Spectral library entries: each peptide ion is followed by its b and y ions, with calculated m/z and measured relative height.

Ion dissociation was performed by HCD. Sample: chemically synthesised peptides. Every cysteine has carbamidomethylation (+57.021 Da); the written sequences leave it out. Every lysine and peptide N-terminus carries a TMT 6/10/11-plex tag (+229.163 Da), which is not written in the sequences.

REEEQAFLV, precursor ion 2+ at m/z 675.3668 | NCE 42
	451.232 999 <b5 2+>
	486.751 579 <b6 2+>
	387.203 350 <b4 2+>
	972.495 260 <b6>
	901.458 220 <b5>
	231.170 170 <y2>
	560.285 170 <b7 2+>
	773.399 160 <b4>
	1119.563 80 <b7>
	386.271 60 <b1>
	644.357 60 <b3>
	118.086 30 <y1>
	515.314 30 <b2>

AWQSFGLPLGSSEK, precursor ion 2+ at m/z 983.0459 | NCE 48
	301.207 999 <b1>
	487.287 380 <b2>
	615.345 310 <b3>
	376.276 240 <y1>
	702.377 200 <b4>
	906.467 140 <b6>
	736.404 80 <y5>
	849.446 80 <b5>
	946.541 80 <y7>
	505.318 70 <y2>
	592.350 70 <y3>
	679.382 50 <y4>
	1019.551 20 <b7>

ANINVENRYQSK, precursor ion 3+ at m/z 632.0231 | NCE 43
	415.250 999 <b2>
	642.377 619 <b4>
	301.207 579 <b1>
	463.308 539 <y2>
	528.334 400 <b3>
	376.276 380 <y1>
	870.488 370 <b6>
	591.366 240 <y3>
	512.790 200 <y6 2+>
	741.446 170 <b5>
	754.430 170 <y4>
	570.820 50 <b8 2+>
	984.531 40 <b7>
	455.769 30 <y5 2+>
	797.431 30 <y11 2+>
	577.312 20 <y7 2+>
	626.846 20 <y8 2+>
	683.867 20 <y9 2+>
	740.409 20 <y10 2+>
	716.381 10 <b10 2+>
	1024.574 10 <y6>
	1366.728 10 <y9>

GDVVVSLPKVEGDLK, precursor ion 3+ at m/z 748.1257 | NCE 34
	672.419 999 <y8 2+>
	489.360 833 <y2>
	402.219 666 <b2>
	877.509 500 <b13 2+>
	501.287 333 <b3>
	600.355 333 <b4>
	661.408 333 <y4>
	677.429 333 <b9 2+>
	699.424 333 <b5>
	726.963 333 <b10 2+>
	772.477 333 <y10 2+>
	786.456 333 <b6>
	791.484 333 <b11 2+>
	376.276 166 <y1>
	790.451 166 <y5>
	822.011 166 <y11 2+>